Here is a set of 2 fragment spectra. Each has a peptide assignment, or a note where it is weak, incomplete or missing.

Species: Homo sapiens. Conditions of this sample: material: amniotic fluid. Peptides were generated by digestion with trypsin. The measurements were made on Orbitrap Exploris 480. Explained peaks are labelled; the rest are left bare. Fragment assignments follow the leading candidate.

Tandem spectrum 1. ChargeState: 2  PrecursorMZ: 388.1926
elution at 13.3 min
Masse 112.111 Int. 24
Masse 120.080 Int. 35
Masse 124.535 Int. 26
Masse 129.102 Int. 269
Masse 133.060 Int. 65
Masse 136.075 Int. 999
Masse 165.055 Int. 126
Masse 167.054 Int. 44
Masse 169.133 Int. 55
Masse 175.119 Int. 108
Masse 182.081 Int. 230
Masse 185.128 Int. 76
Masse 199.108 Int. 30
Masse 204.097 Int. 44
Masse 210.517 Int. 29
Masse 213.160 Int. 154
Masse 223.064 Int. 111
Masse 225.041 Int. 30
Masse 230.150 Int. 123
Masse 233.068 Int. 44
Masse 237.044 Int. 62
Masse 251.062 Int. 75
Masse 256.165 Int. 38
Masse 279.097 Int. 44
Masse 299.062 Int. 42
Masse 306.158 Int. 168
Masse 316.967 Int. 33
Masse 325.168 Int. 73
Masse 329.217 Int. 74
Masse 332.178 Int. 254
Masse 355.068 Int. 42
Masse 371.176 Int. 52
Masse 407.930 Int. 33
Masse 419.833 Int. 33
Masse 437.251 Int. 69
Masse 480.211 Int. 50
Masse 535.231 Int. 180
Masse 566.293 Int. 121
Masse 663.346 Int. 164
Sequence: no reliable match

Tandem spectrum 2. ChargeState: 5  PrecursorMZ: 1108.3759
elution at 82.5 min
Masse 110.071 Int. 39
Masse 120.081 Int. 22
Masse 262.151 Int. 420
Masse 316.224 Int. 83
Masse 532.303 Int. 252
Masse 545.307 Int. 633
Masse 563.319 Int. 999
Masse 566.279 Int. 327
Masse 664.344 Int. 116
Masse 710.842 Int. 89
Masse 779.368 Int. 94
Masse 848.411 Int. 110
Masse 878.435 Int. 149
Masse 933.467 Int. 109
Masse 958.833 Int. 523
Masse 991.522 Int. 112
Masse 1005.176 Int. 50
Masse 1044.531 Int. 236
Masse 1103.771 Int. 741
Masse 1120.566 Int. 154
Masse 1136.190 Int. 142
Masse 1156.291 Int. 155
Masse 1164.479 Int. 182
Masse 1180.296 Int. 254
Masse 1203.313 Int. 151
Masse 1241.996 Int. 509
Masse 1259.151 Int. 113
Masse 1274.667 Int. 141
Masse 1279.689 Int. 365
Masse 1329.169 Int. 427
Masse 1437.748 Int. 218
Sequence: unidentified